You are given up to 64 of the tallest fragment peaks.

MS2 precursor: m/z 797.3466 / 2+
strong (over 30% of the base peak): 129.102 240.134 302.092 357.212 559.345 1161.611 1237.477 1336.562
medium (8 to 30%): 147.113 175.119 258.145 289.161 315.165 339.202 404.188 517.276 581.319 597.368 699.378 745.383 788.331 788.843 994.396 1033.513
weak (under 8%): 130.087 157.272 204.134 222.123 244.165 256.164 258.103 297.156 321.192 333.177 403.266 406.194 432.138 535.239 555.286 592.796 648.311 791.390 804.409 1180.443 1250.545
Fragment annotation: 129.102 [y1-18], 130.087 [y1-17], 147.113 [y1], 240.134 [b2-18], 258.145 [b2], 339.202 [b3-18], 357.212 [b3], 406.194 [y4], 535.239 [y5], 788.331 [precursor-18^2+], 788.843 [precursor-17^2+], 994.396 [y10], 1180.443 [y12], 1237.477 [y13], 1336.562 [y14]
Top candidate: EKVGGEGGSEEEGSDK
Reliability: 90%
Alternatives: nothing close
Mods: none
Calculated monoisotopic mass: 1592.6802 Da
Precursor error: -1.0 ppm
Explained intensity: 52%
Bonds covered: 7 of 15
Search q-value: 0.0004
Precursor neutral mass: 1592.679 Da
Order not shown by the fragments: E1-K2, G5-E6, G7-E11, G13-D15

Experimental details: Organisms in this study: Macaca mulatta and Rattus norvegicus. Conditions of this sample: material: dorsolateral prefrontal cortex; time: 25.3 years of age; age group: aged; extract: heat-stable fraction, total lysate (unenriched). Cleavage enzyme: trypsin. Which instrument? Q Exactive.